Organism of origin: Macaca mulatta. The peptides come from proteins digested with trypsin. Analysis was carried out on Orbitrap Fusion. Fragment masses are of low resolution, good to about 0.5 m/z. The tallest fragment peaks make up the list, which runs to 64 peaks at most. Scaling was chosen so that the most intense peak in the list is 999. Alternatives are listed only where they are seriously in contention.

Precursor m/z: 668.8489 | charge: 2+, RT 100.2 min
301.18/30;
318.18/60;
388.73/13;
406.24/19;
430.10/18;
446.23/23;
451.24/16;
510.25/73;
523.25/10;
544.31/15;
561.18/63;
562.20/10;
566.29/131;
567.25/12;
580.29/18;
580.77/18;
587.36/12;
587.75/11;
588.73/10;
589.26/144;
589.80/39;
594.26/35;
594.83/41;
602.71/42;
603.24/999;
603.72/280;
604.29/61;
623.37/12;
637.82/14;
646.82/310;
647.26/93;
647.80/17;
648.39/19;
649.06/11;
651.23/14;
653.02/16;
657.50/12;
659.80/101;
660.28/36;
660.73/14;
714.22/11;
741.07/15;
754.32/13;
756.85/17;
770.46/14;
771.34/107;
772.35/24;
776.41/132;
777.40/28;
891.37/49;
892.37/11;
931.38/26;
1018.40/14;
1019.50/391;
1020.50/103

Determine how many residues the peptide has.
It has 8 residues.

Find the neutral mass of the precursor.
That works out to 1335.683 Da: (m/z − 1.00728) × 2.

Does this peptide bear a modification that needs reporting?
Yes, namely a TMTpro tag on the N-terminus and carbamidomethylation on C2.

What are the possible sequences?
[TMTpro]-TC[Carbamidomethyl]PIDQWI
Est. probability: 0.99

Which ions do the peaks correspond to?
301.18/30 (y2-NH3);
318.18/60 (y2);
388.73/13 (?);
406.24/19 (?);
430.10/18 (?);
446.23/23 (y3);
451.24/16 (?);
510.25/73 (?);
523.25/10 (?);
544.31/15 (?);
561.18/63 (y4);
562.20/10 (y4 iso1);
566.29/131 (b2);
567.25/12 (b2 iso1);
580.29/18 (?);
580.77/18 (?);
587.36/12 (?);
587.75/11 (?);
588.73/10 (?);
589.26/144 (?);
589.80/39 (?);
594.26/35 (?);
594.83/41 (?);
602.71/42 (?);
603.24/999 (?);
603.72/280 (?);
604.29/61 (?);
623.37/12 (?);
637.82/14 (?);
646.82/310 (?);
647.26/93 (?);
647.80/17 (?);
648.39/19 (?);
649.06/11 (?);
651.23/14 (?);
653.02/16 (?);
657.50/12 (?);
659.80/101 (parent-H2O++);
660.28/36 (?);
660.73/14 (?);
714.22/11 (?);
741.07/15 (?);
754.32/13 (?);
756.85/17 (?);
770.46/14 (?);
771.34/107 (y6);
772.35/24 (y6 iso1);
776.41/132 (b4);
777.40/28 (b4 iso1);
891.37/49 (b5);
892.37/11 (b5 iso1);
931.38/26 (y7);
1018.40/14 (?);
1019.50/391 (b6);
1020.50/103 (b6 iso1)

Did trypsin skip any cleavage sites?
No, none.

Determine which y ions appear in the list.
y2, y3, y4, y6 and y7.

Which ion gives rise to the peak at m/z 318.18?
For m/z 318.18, the assignment is y2: the last 2 residues (WI), charge 1+.